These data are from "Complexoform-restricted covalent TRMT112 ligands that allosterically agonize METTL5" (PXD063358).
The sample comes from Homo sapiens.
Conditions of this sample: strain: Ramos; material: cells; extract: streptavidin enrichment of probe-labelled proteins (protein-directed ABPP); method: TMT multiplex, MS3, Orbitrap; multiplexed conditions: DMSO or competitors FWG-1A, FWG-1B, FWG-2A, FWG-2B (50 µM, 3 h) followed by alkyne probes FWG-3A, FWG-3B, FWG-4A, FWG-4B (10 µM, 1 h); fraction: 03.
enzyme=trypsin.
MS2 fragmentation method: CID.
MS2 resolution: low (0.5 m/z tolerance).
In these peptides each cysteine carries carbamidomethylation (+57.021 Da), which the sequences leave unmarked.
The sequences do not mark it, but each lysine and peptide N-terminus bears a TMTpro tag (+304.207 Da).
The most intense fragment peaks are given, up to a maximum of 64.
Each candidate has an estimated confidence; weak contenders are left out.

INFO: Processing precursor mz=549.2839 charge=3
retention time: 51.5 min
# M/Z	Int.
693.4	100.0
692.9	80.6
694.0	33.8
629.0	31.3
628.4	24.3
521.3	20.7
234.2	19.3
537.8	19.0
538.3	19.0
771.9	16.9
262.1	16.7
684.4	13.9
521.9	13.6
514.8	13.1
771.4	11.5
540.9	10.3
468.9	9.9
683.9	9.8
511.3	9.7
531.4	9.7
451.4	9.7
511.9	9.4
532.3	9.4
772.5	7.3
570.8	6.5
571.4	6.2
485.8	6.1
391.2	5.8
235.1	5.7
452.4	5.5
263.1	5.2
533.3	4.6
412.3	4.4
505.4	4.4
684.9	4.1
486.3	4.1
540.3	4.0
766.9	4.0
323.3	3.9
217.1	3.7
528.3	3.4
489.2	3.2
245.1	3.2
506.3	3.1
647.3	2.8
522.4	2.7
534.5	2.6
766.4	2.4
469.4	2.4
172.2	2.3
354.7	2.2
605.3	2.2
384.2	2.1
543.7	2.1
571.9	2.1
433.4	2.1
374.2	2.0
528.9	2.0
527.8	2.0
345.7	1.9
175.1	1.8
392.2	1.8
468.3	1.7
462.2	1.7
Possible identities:
* QM(+15.99)QDDEQK, 90%
Chemical formula: C55[13C]14H114N14[15N]4O25S
Theoretical neutral mass: 1644.8274 Da
Share of listed intensity explained: 1%
Bonds covered: 1 of 7
Measured neutral mass: 1644.830 Da
Annotation: 451.4: y1